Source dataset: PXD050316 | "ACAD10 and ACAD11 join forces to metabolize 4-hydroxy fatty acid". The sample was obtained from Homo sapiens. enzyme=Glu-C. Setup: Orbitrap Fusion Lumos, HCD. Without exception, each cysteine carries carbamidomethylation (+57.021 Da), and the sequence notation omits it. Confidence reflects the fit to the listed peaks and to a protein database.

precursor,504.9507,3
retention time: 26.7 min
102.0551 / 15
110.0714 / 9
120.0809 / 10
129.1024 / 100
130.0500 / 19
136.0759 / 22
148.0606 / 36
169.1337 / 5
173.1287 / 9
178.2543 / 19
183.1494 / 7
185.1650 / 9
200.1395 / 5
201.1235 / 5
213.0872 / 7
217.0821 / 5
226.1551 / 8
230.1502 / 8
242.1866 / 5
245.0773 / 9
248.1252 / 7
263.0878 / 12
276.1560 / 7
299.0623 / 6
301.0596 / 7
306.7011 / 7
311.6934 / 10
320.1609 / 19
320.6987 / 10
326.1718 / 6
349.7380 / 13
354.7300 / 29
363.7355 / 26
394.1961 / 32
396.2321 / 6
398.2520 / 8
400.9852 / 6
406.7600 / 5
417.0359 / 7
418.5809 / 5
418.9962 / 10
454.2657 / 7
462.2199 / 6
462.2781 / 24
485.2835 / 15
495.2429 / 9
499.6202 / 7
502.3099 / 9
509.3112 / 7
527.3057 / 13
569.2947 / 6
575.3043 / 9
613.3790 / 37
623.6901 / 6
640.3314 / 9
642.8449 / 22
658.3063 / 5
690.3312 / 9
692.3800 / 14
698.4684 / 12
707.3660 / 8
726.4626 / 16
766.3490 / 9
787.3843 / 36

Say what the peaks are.
  148.06 y1 +E
  462.22 y4 +KDA
  575.30 y5 +L
  690.33 y6 +D
  787.38 y7 +P
  394.20 y7++
  398.25 b4
  485.28 b5 +S
  613.38 b6 +K
  726.46 b7 +L
  363.74 b7++
  130.05 y1-H2O
  354.73 b7-H2O++
  698.47 a7
  326.17 internal-LPD
  454.27 internal-KLPD
  569.29 internal-PDLKD
  640.33 internal-PDLKDA
  102.06 imm. E

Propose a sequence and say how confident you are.
RAGLSKLPDLKDAE (0.98)

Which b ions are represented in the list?
b4, b5, b6 and b7.